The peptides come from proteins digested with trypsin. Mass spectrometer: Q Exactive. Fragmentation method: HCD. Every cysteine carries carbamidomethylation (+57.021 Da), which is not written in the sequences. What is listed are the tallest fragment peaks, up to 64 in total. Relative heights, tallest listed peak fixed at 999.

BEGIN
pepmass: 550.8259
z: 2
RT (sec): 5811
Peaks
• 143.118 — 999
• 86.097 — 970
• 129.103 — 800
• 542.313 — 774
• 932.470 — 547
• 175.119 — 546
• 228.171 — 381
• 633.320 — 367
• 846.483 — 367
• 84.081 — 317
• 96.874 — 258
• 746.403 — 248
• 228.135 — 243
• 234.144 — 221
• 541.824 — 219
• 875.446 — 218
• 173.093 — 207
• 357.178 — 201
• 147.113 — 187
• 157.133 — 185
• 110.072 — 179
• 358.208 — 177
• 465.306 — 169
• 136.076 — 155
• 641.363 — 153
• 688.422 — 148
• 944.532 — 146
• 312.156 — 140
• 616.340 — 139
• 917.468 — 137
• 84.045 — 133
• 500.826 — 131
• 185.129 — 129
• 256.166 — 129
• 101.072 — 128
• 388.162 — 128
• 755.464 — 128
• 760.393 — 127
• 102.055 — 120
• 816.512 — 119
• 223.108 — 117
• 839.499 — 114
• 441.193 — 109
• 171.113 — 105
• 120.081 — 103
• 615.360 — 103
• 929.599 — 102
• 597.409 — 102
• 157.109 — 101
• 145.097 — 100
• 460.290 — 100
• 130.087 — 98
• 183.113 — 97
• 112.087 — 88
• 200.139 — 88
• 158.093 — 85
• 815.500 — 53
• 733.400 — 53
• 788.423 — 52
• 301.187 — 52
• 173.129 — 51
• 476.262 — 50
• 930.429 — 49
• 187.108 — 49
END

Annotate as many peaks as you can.
86.10 immonium L/I; 542.31 precursor-NH3^2; 175.12 y1; 541.82 precursor-H2O^2; 641.36 b5; 84.05 immonium E-H2O; 102.06 immonium E; 839.50 b7; 157.11 y1-H2O; 460.29 y4; 112.09 immonium R-NH3; 158.09 y1-NH3; 815.50 y7

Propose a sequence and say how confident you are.
REILEVVSR 99%

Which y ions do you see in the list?
y1, y4 and y7.